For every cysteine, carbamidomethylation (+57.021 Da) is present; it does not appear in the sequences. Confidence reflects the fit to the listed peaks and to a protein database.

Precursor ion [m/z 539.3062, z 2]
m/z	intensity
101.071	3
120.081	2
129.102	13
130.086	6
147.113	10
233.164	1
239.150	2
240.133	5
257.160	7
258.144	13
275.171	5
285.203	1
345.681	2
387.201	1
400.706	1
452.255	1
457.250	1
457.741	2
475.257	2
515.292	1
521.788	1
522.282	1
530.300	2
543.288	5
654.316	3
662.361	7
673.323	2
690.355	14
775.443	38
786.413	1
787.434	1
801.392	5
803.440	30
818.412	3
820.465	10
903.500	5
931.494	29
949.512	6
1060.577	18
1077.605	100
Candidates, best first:
1. KREEFIQK [0.99]
Bond coverage: 6 of 7; Neutral mass: 1076.598 Da
Interpreted peaks:
101.071 → Q immonium
120.081 → F immonium
129.102 → y1-H2O
130.086 → y1-NH3
147.113 → y1
257.160 → y2-H2O
258.144 → y2-NH3
275.171 → y2
285.203 → b2
345.681 → b5 2+
457.250 → b7-H2O 2+
457.741 → b7-NH3 2+
475.257 → y7 2+
515.292 → a4
530.300 → prec-H2O 2+
543.288 → b4
662.361 → a5
673.323 → b5-NH3
690.355 → b5
775.443 → a6
786.413 → b6-NH3
803.440 → b6
903.500 → a7
931.494 → b7
949.512 → y7
1077.605 → prec

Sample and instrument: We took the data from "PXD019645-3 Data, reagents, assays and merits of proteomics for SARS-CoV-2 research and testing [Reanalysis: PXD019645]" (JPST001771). Cell lysates digested, peptides fractionated into many fractions (possibly stable isotope labelled), analysed by LC-MS/MS on an Orbitrap Fusion Lumos; reanalysed with MaxQuant. Experimental condition: material: cells. The protease here was trypsin. Acquired on Orbitrap Fusion Lumos.